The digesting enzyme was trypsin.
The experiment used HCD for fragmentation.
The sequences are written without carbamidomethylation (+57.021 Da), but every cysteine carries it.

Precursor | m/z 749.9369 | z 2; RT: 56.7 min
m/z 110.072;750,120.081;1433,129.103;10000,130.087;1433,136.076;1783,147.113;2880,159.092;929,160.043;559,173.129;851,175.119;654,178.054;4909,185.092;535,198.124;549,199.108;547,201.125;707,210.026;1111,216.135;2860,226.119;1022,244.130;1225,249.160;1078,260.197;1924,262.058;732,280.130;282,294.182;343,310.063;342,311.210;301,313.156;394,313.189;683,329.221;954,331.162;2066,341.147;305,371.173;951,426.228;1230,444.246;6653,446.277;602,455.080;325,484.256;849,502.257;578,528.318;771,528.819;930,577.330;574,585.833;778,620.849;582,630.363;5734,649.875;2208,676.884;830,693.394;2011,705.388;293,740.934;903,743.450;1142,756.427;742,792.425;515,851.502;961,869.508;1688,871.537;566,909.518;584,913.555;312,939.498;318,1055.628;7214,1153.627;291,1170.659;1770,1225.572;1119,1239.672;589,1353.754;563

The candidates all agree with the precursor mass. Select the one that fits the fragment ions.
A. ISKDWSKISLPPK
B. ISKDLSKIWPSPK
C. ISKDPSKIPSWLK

Answer: C (ISKDPSKIPSWLK).

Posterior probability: 0.99
Annotated peaks: 129.103 y1-H2O, 1055.628 y9, 444.246 b4, 630.363 y5, 147.113 y1, 216.135 int(SK), 649.875 y11^2+, 331.162 int(SKD), 693.394 y12^2+, 260.197 y2, 1170.659 y10, 869.508 b8, 130.087 y1-NH3, 244.130 int(KD), 743.450 y6, 851.502 b8-H2O, 329.221 b3, 371.173 int(PSW), 528.819 y9^2+ isotope, 159.092 immonium W, 740.934 precursor-H2O^2+, 173.129 a2, 484.256 int(IPSW), 676.884 b12^2+, 585.833 y10^2+, 528.318 y9^2+, 756.427 b7, 201.125 b2, 313.189 int(PSK), 446.277 y3, 1239.672 b11, 871.537 y7, 198.124 int(SK-H2O), 185.092 int(PS), 311.210 b3-H2O, 1153.627 y10-NH3